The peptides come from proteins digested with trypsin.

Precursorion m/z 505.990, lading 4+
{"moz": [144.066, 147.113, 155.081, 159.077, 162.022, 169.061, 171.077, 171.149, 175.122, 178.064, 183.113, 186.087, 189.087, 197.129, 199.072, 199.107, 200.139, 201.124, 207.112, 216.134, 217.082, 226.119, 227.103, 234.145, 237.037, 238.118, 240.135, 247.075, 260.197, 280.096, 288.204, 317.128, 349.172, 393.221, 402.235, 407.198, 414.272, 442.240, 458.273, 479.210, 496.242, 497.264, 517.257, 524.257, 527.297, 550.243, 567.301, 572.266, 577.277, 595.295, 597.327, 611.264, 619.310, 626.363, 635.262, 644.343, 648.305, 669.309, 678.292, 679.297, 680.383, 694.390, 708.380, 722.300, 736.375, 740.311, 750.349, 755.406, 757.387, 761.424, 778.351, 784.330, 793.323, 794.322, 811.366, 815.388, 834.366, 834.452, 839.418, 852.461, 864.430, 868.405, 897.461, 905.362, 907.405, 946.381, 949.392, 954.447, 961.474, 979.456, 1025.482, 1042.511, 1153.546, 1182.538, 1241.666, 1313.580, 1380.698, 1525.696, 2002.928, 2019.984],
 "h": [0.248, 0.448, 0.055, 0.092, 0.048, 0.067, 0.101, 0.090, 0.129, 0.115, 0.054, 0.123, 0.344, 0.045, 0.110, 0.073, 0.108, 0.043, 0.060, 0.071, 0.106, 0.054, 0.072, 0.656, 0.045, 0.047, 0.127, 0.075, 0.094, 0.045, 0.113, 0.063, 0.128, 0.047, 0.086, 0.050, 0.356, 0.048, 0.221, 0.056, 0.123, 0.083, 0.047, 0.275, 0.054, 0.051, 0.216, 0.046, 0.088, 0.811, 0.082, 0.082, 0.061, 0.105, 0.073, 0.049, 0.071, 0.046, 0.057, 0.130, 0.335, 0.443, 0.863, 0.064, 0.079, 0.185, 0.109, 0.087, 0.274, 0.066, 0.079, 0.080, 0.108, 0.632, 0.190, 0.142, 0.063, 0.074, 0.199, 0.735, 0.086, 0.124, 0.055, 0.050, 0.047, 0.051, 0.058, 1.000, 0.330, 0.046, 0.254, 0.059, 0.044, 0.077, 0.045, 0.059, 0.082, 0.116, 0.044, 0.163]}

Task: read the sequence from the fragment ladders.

Precursor m/z = 505.990, charge = 4+, neutral mass = 2019.931 Da.

y ions in order from the C-terminus, measured from water plus a proton (19.018):
y1 147.113: +128.095 = K
y2 234.145: +87.032 = S
y3 349.172: +115.027 = a gap consistent with D
y4 496.242: +147.070 = F
y5 611.264: +115.022 = D
y6 740.311: +129.047 = E
y7 868.405: +128.094 = K
y(n) 1182.538: +314.133 = possibly Q + W (order not shown)
y(n) 1313.580: +131.042 = M
What is left from the last y ion to MH+: 707.36 = an unread stretch

With a proton (1.007) as the starting point, the b ladder from the N-terminus reads:
b(n) 524.257: +523.250 = an unread stretch
b(n) 595.295: +71.038 = A
b(n) 708.380: +113.085 = L/I
b(n) 839.418: +131.038 = M
b(n) 954.447: +115.029 = D
b(n) 1025.482: +71.035 = A
b(n) 1153.546: +128.064 = Q
b(n) 1525.696: +372.150 = a gap consistent with W + W

These singly charged ions give only part of the sequence: <523.250>ALMDAQKEDF<115.027>SK. L stands for leucine or isoleucine, which have the same mass.

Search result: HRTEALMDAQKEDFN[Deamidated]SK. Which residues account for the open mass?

The gap of 523.250 is HRTE, calculated 523.250.
The gap of 115.027 is N[Deamidated], calculated 115.027.
Calculated mass 2019.932 Da; observed 2019.931 Da.

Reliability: high
Ion assignments: y1 +K at 147.113, y2 +S at 234.145, y3 +N[Deamidated] at 349.172, y4 +F at 496.242, y5 +D at 611.264, y6 +E at 740.311, y7 +K at 868.405, y10 +DAQ at 1182.538, y11 +M at 1313.580, b4 at 524.257, b5 +A at 595.295, b6 +L at 708.380, b7 +M at 839.418, b8 +D at 954.447, b9 +A at 1025.482, b10 +Q at 1153.546, b10++ at 577.277, b13 +KED at 1525.696, y2-H2O at 216.134, y4-NH3 at 479.210, y6-H2O at 722.300, a5 at 567.301, a6 at 680.383